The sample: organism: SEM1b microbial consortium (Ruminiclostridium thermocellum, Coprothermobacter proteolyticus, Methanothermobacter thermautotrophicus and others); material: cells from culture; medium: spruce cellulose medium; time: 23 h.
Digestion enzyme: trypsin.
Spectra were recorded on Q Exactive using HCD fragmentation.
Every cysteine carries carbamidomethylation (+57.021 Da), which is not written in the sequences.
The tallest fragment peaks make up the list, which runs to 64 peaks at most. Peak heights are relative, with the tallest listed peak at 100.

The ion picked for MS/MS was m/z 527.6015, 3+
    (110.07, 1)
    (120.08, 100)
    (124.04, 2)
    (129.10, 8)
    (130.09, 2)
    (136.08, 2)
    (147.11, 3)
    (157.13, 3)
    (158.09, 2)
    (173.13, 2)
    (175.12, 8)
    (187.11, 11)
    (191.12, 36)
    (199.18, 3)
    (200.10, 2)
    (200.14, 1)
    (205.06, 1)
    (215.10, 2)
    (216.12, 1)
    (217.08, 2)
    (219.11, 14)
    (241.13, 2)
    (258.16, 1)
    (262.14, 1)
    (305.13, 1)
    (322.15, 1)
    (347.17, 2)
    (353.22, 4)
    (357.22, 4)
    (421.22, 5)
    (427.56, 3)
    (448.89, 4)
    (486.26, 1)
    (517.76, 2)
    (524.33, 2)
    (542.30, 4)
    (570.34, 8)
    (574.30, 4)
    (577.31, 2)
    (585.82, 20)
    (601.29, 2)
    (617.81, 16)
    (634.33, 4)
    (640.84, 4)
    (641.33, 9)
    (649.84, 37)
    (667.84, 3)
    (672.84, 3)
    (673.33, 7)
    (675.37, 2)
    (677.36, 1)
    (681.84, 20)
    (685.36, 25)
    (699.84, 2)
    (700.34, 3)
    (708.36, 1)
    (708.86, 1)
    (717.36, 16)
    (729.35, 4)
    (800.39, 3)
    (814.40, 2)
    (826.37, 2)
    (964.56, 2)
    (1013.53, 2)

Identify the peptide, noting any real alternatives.
FAQSLREDGGVVM(ox)R - 0.99

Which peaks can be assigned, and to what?
F immonium at 120.08, y1-NH3 at 158.09, y1 at 175.12, a2 at 191.12, int. AQ at 200.10, b2 at 219.11, y2-CH4SO at 258.16, y2-NH3 at 305.13, y2 at 322.15, b3 at 347.17, y3-CH4SO at 357.22, y3 at 421.22, y9++ at 517.76, y10-CH4SO++ at 542.30, y6-CH4SO at 570.34, y10++ at 574.30, y5 at 577.31, y11-CH4SO++ at 585.82, y11++ at 617.81, y6 at 634.33, y12-CH4SO++ at 649.84, y12-H2O++ at 672.84, y12-NH3++ at 673.33, y12++ at 681.84, y7-CH4SO at 685.36, y13-H2O++ at 708.36, y13-H2O++ iso1 at 708.86, y13++ at 717.36, y8-CH4SO at 814.40